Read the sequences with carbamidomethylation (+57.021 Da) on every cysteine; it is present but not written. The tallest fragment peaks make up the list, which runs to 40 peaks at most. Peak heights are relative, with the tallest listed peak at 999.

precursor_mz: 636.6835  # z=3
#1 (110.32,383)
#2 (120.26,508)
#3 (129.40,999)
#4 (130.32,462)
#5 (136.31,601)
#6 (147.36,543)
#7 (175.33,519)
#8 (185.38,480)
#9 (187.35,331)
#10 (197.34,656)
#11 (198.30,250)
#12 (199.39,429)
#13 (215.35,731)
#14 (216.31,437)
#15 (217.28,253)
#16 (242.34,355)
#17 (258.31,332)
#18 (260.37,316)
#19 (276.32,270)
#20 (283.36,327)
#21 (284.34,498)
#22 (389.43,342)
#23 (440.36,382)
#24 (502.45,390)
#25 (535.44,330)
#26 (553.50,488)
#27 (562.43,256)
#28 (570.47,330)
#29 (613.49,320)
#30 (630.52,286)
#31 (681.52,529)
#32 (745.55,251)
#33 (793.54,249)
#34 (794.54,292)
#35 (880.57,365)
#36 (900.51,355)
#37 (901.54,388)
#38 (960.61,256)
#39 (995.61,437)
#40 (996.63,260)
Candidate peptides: {"ELSKLQLTDSYQLLEK": "almost certain"}
Chemical formula: C85H142N20O29
Precursor error: +1.8 ppm
Share of listed intensity explained: 31%
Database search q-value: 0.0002
Protein: Glucose-1-phosphatase (agp, P19926)
Protein positions: 171-186
Protein's organism: Escherichia coli
Measured neutral mass: 1907.029 Da
Residues whose order the peaks leave open: E1-T8
Ions assigned: 136.31 -> imm. Y, 147.36 -> y1, 276.32 -> y2, 389.43 -> y3, 440.36 -> b4-H2O, 502.45 -> y4, 630.52 -> y5, 681.52 -> b6-H2O, 793.54 -> y6, 794.54 -> b7-H2O, 880.57 -> y7, 995.61 -> y8, 996.63 -> y8 M+1

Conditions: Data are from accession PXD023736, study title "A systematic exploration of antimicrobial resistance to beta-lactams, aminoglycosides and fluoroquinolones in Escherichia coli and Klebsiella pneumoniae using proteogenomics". The sample material stems from Escherichia coli. Overnight Mueller-Hinton II broth cultures pelleted; lysis in deoxycholate buffer with heat and sonication, reduction, alkylation, acetone precipitation, trypsin digestion; nano-LC C18 90-min gradient, Orbitrap Fusion Lumos DDA, HCD with ion trap MS/MS. Conditions of this sample: material: cell pellet; medium: Mueller-Hinton II broth; time: overnight culture. Proteins were subjected to digestion with trypsin. Instrument: Orbitrap Fusion Lumos (fragmentation by HCD). Fragment masses are of low resolution, good to about 0.5 m/z.